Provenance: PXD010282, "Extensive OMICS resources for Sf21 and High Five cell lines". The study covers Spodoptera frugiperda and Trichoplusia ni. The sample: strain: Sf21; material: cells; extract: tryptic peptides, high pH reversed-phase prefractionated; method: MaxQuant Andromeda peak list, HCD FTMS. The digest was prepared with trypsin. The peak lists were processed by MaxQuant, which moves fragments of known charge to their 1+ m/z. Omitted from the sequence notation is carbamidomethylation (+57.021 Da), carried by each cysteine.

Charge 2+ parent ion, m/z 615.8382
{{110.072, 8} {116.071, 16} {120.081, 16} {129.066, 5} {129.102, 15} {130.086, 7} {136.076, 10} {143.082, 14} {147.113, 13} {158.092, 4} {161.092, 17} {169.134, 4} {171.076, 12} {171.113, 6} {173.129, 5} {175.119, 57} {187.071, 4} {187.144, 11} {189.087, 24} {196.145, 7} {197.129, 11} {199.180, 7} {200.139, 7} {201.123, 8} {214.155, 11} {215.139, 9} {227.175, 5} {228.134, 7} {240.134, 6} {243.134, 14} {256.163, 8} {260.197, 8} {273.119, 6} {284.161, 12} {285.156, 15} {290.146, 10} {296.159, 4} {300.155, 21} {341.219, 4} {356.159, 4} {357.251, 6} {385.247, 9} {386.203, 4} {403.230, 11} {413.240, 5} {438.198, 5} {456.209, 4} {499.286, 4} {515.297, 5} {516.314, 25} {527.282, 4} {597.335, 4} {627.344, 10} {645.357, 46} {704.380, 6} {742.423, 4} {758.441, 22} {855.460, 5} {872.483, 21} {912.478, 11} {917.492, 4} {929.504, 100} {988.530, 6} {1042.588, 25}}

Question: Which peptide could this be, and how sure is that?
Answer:
  STIGNIELIDR [0.99]

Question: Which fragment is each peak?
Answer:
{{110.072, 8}[n/a] {116.071, 16}[n/a] {120.081, 16}[n/a] {129.066, 5}[n/a] {129.102, 15}[n/a] {130.086, 7}[n/a] {136.076, 10}[n/a] {143.082, 14}[n/a] {147.113, 13}[n/a] {158.092, 4}[y1-NH3+] {161.092, 17}[a2+] {169.134, 4}[n/a] {171.076, 12}[b2-H2O+] {171.113, 6}[internal IG] {173.129, 5}[n/a] {175.119, 57}[y1+] {187.071, 4}[n/a] {187.144, 11}[internal TI-CO] {189.087, 24}[b2+] {196.145, 7}[n/a] {197.129, 11}[internal TI-H2O] {199.180, 7}[internal LI-CO] {200.139, 7}[internal NI-CO] {201.123, 8}[n/a] {214.155, 11}[n/a] {215.139, 9}[internal TI] {227.175, 5}[internal LI] {228.134, 7}[internal NI] {240.134, 6}[n/a] {243.134, 14}[internal IE] {256.163, 8}[n/a] {260.197, 8}[n/a] {273.119, 6}[y2-NH3+] {284.161, 12}[b3-H2O+] {285.156, 15}[internal IGN] {290.146, 10}[y2+] {296.159, 4}[n/a] {300.155, 21}[n/a] {341.219, 4}[n/a] {356.159, 4}[n/a] {357.251, 6}[n/a] {385.247, 9}[n/a] {386.203, 4}[y3-NH3+] {403.230, 11}[y3+] {413.240, 5}[n/a] {438.198, 5}[n/a] {456.209, 4}[b5-NH3+] {499.286, 4}[y4-NH3+] {515.297, 5}[n/a] {516.314, 25}[y4+] {527.282, 4}[n/a] {597.335, 4}[n/a] {627.344, 10}[y5-H2O+] {645.357, 46}[y5+] {704.380, 6}[n/a] {742.423, 4}[n/a] {758.441, 22}[y6+] {855.460, 5}[y7-NH3+] {872.483, 21}[y7+] {912.478, 11}[y8-NH3+] {917.492, 4}[n/a] {929.504, 100}[y8+] {988.530, 6}[n/a] {1042.588, 25}[y9+]}